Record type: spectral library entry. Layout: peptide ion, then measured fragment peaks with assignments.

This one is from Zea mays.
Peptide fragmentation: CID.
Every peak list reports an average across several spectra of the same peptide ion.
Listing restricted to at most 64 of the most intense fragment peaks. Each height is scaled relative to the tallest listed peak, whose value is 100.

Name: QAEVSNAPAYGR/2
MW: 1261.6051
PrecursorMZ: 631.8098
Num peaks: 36
232.136 3 y2+
312.113 13 b3-NH3+
329.139 19 b3+
365.175 4
383.186 12
395.197 6 y3+
410.196 8 b4-H2O+
411.180 14 b4-NH3+
428.206 8 b4+
466.232 6 y4+
480.202 6
498.212 11 b5-NH3+
546.258 5 y5-NH3+
563.284 83 y5+
594.242 6
595.236 3
612.255 4 b6-NH3+
614.284 7
622.795 76 precursor-H2O++
634.321 36 y6+
665.279 4
666.268 3
682.305 6 b7-H2O+
683.289 29 b7-NH3+
700.315 6 b7+
731.335 5 y7-NH3+
748.362 45 y7+
800.357 4
817.382 4 y8-H2O+
818.369 13 y8-NH3+
835.393 100 y8+
846.364 7
917.434 3 y9-NH3+
934.461 28 y9+
1063.502 28 y10+
1134.536 9 y11+
P(correct): 0.99

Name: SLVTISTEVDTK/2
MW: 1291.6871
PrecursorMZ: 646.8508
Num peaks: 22
248.155 5 y2+
296.192 5
300.186 9 b3+
363.181 9 y3+
383.222 22 b4-H2O+
401.233 18 b4+
462.248 10 y4+
496.305 13 b5-H2O+
514.313 5 b5+
537.778 5 y10-H2O++
591.289 9 y5+
637.834 10 precursor-H2O++
638.333 17 precursor-NH3++
666.371 16
692.335 24 y6+
761.356 6 y7-H2O+
779.366 100 y7+
874.441 3 y8-H2O+
892.449 52 y8+
975.488 7 y9-H2O+
993.495 89 y9+
1092.565 31 y10+
P(correct): 0.99

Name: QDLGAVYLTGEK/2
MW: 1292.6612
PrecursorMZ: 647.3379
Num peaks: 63
244.089 11 b2+
270.103 6 int. TGE-H2O
288.113 7 int. TGE
312.151 7
333.171 12 y3+
339.160 6 b3-H2O+
340.145 17 b3-NH3+
349.176 6
357.170 15 b3+
369.170 8
387.180 7
392.137 17
397.165 38 b4-NH3+
401.232 7
414.192 4 b4+
434.218 23 y4+
440.207 7
464.202 10
467.216 7 b5-H2O+
468.201 29 b5-NH3+
475.255 23
485.229 6 b5+
539.273 8
541.262 10
547.300 30 y5+
566.284 8 b6-H2O+
567.270 14 b6-NH3+
577.285 24
581.247 4
584.295 4 b6+
599.260 5
617.270 3
629.317 8
637.836 3
638.322 100 precursor-H2O++
675.369 24
676.354 25
692.339 13
710.361 93 y6+
713.388 12
729.344 7 b7-H2O+
730.336 7 b7-NH3+
777.399 40
779.366 33
782.409 16
790.395 47
809.429 66 y7+
842.425 5 b8-H2O+
880.464 33 y8+
888.432 8
892.449 19
903.476 21
906.439 48
910.463 5
937.485 77 y9+
993.497 31
1005.508 15
1032.521 16
1050.567 33 y10+
1076.542 7
1092.561 14
1129.542 4 b11-H2O+
1165.594 13 y11+
P(correct): 0.99